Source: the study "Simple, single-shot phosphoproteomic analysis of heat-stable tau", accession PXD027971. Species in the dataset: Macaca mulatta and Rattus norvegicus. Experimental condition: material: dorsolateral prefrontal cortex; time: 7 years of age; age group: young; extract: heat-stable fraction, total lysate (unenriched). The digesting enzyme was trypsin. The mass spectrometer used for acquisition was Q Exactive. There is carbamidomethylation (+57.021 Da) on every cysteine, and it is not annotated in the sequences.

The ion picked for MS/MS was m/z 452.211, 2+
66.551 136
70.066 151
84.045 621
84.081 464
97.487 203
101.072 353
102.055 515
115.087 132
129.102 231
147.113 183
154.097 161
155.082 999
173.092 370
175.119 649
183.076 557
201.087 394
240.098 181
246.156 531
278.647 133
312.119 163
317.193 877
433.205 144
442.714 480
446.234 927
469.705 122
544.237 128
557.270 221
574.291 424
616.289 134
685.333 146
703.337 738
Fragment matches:
E-18 immonium	84.045
Q immonium	101.072
a1	102.055
a2	173.092
y1	175.119
b2-18	183.076
b2	201.087
y2	246.156
y5-18^2	278.647
b3-18	312.119
y3	317.193
y4	446.234
y5-17	557.270
y5	574.291
y6-18	685.333
y6	703.337
Ranking:
1. EAEQEAAR (99%)
Molecular formula: C35H58N12O16; Calculated mass: 902.4094 Da; Matched intensity: 66%; Cleavages seen: 6 of 7; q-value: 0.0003